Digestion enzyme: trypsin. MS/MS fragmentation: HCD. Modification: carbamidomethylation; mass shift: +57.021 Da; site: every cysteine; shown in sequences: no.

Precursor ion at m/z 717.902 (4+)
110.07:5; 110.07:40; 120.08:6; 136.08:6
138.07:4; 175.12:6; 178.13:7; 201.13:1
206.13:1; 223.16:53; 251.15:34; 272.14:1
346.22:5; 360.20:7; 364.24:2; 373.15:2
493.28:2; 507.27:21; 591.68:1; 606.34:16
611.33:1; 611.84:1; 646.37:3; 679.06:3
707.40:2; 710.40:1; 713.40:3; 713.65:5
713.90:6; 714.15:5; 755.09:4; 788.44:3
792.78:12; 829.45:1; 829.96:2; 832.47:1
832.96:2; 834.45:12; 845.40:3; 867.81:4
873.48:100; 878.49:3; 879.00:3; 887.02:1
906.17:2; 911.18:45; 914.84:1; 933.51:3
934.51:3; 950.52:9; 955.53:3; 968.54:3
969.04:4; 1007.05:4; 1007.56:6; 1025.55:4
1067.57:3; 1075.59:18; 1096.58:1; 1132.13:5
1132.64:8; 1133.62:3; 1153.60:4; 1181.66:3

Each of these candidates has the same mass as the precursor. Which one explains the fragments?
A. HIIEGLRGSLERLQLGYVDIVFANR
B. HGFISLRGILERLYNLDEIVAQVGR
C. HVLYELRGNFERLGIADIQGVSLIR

A (HIIEGLRGSLERLQLGYVDIVFANR). The matched b and y ions number 24 for A, 2 for B and 3 for C.

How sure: very strong
Peak assignments: 873.48 -> y23³⁺, 223.16 -> a2, 911.18 -> y24³⁺, 110.07 -> imm H, 251.15 -> b2, 507.27 -> y4, 1075.59 -> b19²⁺, 606.34 -> y5, 834.45 -> y7, 792.78 -> y21³⁺, 1132.64 -> b20²⁺ M+1, 360.20 -> y3, 120.08 -> imm F, 713.90 -> prec-NH3⁴⁺ M+1, 136.08 -> imm Y, 175.12 -> y1, 714.15 -> prec-NH3⁴⁺ M+2, 1132.13 -> b20²⁺, 713.65 -> prec-NH3⁴⁺, 346.22 -> b3-H2O, 1025.55 -> y18²⁺, 969.04 -> b17²⁺ M+1, 1153.60 -> y10, 755.09 -> b20³⁺, 679.06 -> b18³⁺, 713.40 -> prec-H2O⁴⁺, 968.54 -> b17²⁺, 878.49 -> b16-NH3²⁺, 1181.66 -> b21²⁺, 934.51 -> y8 M+1, 933.51 -> y8, 493.28 -> b4, 364.24 -> b3, 832.96 -> y14²⁺ M+1, 272.14 -> y2-NH3, 832.47 -> y14²⁺, 1096.58 -> y9, 201.13 -> internal-SL, 887.02 -> b16²⁺, 591.68 -> b16³⁺